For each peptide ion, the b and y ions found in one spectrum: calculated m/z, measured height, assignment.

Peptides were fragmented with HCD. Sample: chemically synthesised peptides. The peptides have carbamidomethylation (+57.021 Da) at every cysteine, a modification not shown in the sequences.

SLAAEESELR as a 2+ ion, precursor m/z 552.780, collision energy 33
    175.119; 9 y1
    201.123; 51 b2
    272.160; 25 b3
    288.203; 12 y2
    343.198; 4 b4
    417.246; 2 y3
    504.278; 18 y4
    509.264; 1 y9++
    633.320; 27 y5
    762.363; 46 y6
    833.400; 58 y7
    904.437; 100 y8

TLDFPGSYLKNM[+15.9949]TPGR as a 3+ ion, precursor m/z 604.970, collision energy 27
    175.119; 2 y1
    215.139; 20 b2
    329.193; 3 y3
    330.166; 25 b3
    410.211; 2 y7++
    430.241; 1 y4
    466.753; 1 y8++
    477.234; 3 b4
    548.284; 3 y9++
    591.800; 3 y10++
    620.311; 7 y11++
    668.838; 100 y12++
    691.319; 5 y6
    692.334; 1 b12++
    742.372; 30 y13++
    742.858; 18 b13++
    791.385; 5 b14++
    799.885; 85 y14++
    819.414; 4 y7
    856.427; 4 y15++
    932.498; 2 y8
    1095.562; 2 y9
    1239.615; 1 y11
    1336.668; 1 y12

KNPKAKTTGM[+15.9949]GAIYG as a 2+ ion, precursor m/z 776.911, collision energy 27
    239.103; 11 y2
    243.145; 22 b2
    352.187; 12 y3
    601.322; 32 b12++
    655.842; 18 y13++
    657.864; 100 b13++
    712.864; 14 y14++
    739.395; 52 b14++
    1310.677; 39 y13

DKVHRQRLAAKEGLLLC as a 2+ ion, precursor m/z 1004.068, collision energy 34
    179.048; 12 y1
    244.129; 3 b2
    292.133; 11 y2
    343.198; 3 b3
    405.217; 2 y3
    452.252; 3 y8++
    480.257; 4 b4
    544.313; 2 y10++
    588.341; 2 b10++
    636.358; 6 b5
    652.389; 14 b11++
    716.910; 32 b12++
    745.421; 8 b13++
    764.443; 4 y13++
    801.963; 15 b14++
    832.460; 5 y7
    832.972; 8 y14++
    858.505; 29 b15++
    882.507; 5 y15++
    903.497; 6 y8
    915.047; 39 b16++
    920.517; 3 b7
    946.554; 100 y16++
    974.534; 8 y9
    1087.618; 7 y10
    1175.676; 4 b10
    1243.719; 3 y11
    1371.778; 3 y12

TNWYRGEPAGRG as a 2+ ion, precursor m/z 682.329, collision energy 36
    216.098; 63 b2
    402.177; 15 b3
    457.252; 100 y5
    481.744; 17 y9++
    574.783; 19 y10++
    631.805; 12 y11++
    643.316; 66 y7
    907.406; 63 b7
    1075.496; 15 b9
    1132.517; 21 b10